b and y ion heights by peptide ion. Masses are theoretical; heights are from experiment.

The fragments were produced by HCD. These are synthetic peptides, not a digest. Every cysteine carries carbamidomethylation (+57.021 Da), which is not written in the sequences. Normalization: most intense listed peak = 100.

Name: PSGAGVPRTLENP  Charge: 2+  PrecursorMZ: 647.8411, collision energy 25
116.071:21 y1
185.092:17 b2
230.114:14 y2
242.114:8 b3
313.151:21 b4
359.156:3 y3
370.172:10 b5
412.225:1 b9 2+
468.767:2 b10 2+
469.241:46 b6
472.240:1 y4
533.288:11 b11 2+
555.799:1 y11 2+
566.293:1 b7
573.288:1 y5
590.309:100 b12 2+
599.315:9 y12 2+
722.394:1 b8
729.389:2 y6
823.442:1 b9
826.442:62 y7
925.510:4 y8
936.526:4 b10
982.532:17 y9
1053.569:4 y10
1065.569:16 b11
1110.590:16 y11
1179.612:13 b12
1197.622:12 y12

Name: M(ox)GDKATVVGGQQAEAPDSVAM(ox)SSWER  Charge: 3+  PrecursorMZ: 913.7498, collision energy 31
175.119:13 y1
205.064:4 b2
320.091:7 b3
438.218:8 b9 2+
448.186:4 b4
490.241:8 y3
519.223:10 b5
530.758:16 b11 2+
577.273:13 y4
594.788:22 b12 2+
620.271:13 b6
630.306:21 b13 2+
640.782:46 y11 2+
664.305:23 y5
676.301:10 y12 2+
694.827:7 b14 2+
719.339:39 b7
811.340:13 y6
818.408:67 b8
875.429:13 b9
882.377:39 y7
932.451:17 b10
981.446:9 y8
1060.509:22 b11
1068.478:19 y9
1183.505:10 y10
1188.568:6 b12
1218.544:16 b24 2+
1280.558:100 y11
1351.595:25 y12
1459.685:7 b15
1480.637:9 y13
1551.674:10 y14

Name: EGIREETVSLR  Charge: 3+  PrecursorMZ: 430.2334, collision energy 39
175.119:58 y1
187.071:1 b2
288.203:15 y2
375.235:100 y3
456.257:1 b4
474.303:35 y4
495.272:4 y8 2+
551.814:3 y9 2+
575.351:17 y5
580.325:7 y10 2+
585.299:4 b5
704.394:3 y6
714.342:5 b6
833.436:3 y7

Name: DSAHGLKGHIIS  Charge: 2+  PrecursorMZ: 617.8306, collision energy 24
106.050:3 y1
110.071:1 immonium H
219.134:5 y2
411.162:6 b4
452.225:4 b9 2+
481.283:9 y9 2+
508.767:52 b10 2+
516.801:3 y10 2+
565.309:100 b11 2+
581.268:3 b6
709.363:2 b7
824.499:4 y8
1016.527:4 b10

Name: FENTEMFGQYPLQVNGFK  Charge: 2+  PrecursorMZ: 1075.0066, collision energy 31
277.118:25 b2
465.246:27 y4
533.290:10 y9 2+
564.314:27 y5
902.509:100 y8
1065.573:44 y9
1250.653:50 y11
1397.721:29 y12
1528.762:13 y13

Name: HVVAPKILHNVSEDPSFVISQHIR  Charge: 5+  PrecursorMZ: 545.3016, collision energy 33
175.119:57 y1
237.135:57 b2
249.162:9 b7 3+
288.203:19 y2
320.680:11 y5 2+
332.543:12 b9 3+
336.203:8 b3
370.557:56 b10 3+
377.222:19 y6 2+
395.224:24 y10 3+
407.240:31 b4
425.262:24 y3
426.756:21 y7 2+
432.591:9 b12 3+
498.311:15 b9 2+
500.290:9 y8 2+
513.947:34 b14 3+
543.806:16 y9 2+
553.320:70 y4
555.333:14 b10 2+
592.333:56 y10 2+
640.353:100 y5
712.904:9 b13 2+
714.367:17 y12 2+
753.437:70 y6
770.418:51 b14 2+
852.505:27 y7
862.460:20 b16 2+
862.478:20 y23 3+

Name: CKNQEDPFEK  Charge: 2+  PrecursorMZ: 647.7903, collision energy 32
147.113:49 y1
276.155:25 y2
403.176:16 b3
520.277:100 y4
775.304:30 b6
1006.448:47 y8
1148.468:18 b9